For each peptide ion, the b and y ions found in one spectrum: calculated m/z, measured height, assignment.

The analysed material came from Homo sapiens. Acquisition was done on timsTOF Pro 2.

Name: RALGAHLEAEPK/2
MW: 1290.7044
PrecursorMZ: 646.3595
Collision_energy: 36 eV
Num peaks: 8
244.17 100 y2
444.25 59 y4
573.29 72 y5
606.35 43 b6
719.43 27 b7
848.47 38 b8
1048.55 43 b10
1064.57 53 y10

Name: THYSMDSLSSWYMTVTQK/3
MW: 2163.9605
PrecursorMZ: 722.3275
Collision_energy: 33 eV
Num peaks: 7
376.22 91 y3
402.18 65 b3
576.34 69 y5
707.38 100 y6
735.28 62 b6
870.44 78 y7
1022.42 67 b9

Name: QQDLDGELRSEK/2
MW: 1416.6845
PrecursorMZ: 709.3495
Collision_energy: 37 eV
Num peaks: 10
372.15 74 b3
485.24 48 b4
519.29 81 y4
632.37 48 y5
761.42 35 y6
818.44 45 y7
899.41 56 b8
933.46 100 y8
1046.55 46 y9
1161.57 19 y10

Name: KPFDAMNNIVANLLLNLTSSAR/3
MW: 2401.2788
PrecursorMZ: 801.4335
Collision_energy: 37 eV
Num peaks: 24
373.22 43 b3
459.71 63 b8(2+)
516.25 46 b9(2+)
521.27 37 y5
559.29 26 b5
565.79 100 b10(2+)
601.31 49 b11(2+)
634.35 47 y6
658.33 28 b12(2+)
714.87 24 b13(2+)
748.39 22 y7
804.37 38 b7
861.48 29 y8
918.41 7 b8
941.52 30 b17(2+)
974.56 7 y9
1031.50 35 b9
1087.65 56 y10
1130.57 24 b10
1201.60 25 b11
1201.69 31 y11
1272.73 19 y12
1315.65 20 b12
1371.80 31 y13

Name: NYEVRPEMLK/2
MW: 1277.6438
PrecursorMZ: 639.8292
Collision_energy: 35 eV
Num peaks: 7
662.33 100 b5
773.43 81 y6
872.50 46 y7
888.42 100 b7
1001.54 67 y8
1019.46 70 b8
1132.55 70 b9

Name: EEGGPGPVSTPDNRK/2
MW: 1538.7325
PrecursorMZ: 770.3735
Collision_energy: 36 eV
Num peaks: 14
417.26 77 y3
532.28 80 y4
624.26 38 b7
629.34 100 y5
723.33 51 b8
730.38 52 y6
810.36 85 b9
817.42 29 y7
911.41 67 b10
916.48 31 y8
1013.54 60 y9
1070.56 39 y10
1123.49 70 b12
1167.61 38 y11

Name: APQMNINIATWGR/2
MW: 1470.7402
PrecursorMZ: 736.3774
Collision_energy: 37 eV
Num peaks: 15
232.14 40 y2
297.16 38 b3
418.22 34 y3
428.20 27 b4
519.27 23 y4
542.24 51 b5
590.30 65 y5
703.39 37 y6
817.43 100 y7
882.45 47 b8
930.52 25 y8
953.49 26 b9
1044.56 33 y9
1175.60 66 y10
1303.66 38 y11